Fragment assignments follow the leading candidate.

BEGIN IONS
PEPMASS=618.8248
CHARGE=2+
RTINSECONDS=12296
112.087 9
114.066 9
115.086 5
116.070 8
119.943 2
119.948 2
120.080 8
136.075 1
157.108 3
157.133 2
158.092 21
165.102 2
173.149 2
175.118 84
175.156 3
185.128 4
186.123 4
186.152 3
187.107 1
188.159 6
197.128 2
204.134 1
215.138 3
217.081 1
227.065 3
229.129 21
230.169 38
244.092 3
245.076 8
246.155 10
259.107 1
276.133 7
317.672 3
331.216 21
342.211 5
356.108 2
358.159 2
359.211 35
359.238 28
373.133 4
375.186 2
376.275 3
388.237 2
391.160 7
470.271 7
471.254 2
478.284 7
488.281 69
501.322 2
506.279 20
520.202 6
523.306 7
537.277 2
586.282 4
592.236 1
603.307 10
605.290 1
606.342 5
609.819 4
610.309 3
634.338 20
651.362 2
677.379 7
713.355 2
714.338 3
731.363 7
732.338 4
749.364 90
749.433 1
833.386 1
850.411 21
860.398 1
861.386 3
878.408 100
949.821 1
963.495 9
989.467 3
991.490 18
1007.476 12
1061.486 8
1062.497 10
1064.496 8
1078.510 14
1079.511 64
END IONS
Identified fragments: 175.118 is y1, 246.155 is y2, 359.238 is y3, 488.281 is y4, 603.307 is y5, 731.363 is y6, 359.211 is b1, 506.279 is b2, 634.338 is b3, 749.364 is b4, 878.408 is b5, 991.490 is b6, 157.108 is y1-H2O, 158.092 is y1-NH3, 229.129 is y2-NH3, 342.211 is y3-NH3, 470.271 is y4-H2O, 471.254 is y4-NH3, 586.282 is y5-NH3, 713.355 is y6-H2O, 714.338 is y6-NH3, 732.338 is b4-NH3, 860.398 is b5-H2O, 861.386 is b5-NH3, 331.216 is a1, 478.284 is a2, 606.342 is a3, 850.411 is a5, 963.495 is a6, 609.819 is precursor-H2O++, 610.309 is precursor-NH3++, 157.133 is int(IA-CO), 185.128 is int(IA), 217.081 is int(DE-CO), 227.065 is int(DE-H2O), 244.092 is int(QD), 245.076 is int(DE), 276.133 is int(FQ), 358.159 is int(DEI), 373.133 is int(QDE), 391.160 is int(FQD), 520.202 is int(FQDE), 112.087 is R-NH3 immonium, 120.080 is F immonium, 230.169 is intact tag
Proposed peptide: (tmt)-EFQDEIAR
ID confidence: firm, 99%
Modified residues: a TMT 6/10/11-plex tag on the N-terminus
Formula: C51[13C]4H86N13[15N]O18
Precursor mass error: +0.1 ppm
Explained intensity: 78%
Neutral mass: 1235.635 Da
Order not shown by the fragments: none

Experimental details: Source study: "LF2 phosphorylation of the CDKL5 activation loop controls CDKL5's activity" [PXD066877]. The sample analysed here came from Chlamydomonas reinhardtii. Recorded for this sample: method: TMT 6-plex, Q Exactive Plus. Protease: trypsin. Ions fragmented via HCD.